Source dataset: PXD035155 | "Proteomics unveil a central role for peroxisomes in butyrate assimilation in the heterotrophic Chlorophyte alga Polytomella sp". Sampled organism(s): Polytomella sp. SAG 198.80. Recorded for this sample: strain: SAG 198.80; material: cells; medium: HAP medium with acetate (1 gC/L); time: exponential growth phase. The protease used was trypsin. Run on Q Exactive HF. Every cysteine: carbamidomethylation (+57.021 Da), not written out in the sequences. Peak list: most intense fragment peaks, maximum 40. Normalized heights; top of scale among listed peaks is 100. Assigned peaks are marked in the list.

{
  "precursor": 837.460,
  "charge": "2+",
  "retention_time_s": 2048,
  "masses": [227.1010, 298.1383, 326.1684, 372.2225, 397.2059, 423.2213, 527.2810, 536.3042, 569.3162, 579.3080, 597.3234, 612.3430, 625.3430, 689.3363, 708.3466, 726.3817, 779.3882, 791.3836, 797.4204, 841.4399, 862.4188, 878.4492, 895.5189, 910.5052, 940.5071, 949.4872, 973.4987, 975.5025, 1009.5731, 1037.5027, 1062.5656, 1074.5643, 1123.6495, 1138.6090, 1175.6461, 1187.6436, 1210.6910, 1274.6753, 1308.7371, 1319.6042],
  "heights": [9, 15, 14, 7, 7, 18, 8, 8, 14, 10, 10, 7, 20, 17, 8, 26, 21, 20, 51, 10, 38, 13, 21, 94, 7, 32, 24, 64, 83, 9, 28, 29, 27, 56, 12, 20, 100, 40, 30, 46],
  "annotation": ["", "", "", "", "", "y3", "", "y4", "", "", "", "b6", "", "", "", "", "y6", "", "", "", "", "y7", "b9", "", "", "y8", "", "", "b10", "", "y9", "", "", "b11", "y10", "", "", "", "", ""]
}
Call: KANGQILAVNEIFEK (prob. 99%)
Mods: none | Calculated mass: 1672.9148 Da | Backbone bonds with an ion: 8 of 14 | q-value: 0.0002 | Protein: 60S ribosomal protein L18a (PPAR00522_LOCUS14045, A0A7S0YJ75) | Position in protein: 58-72 | Neutral mass: 1672.905 Da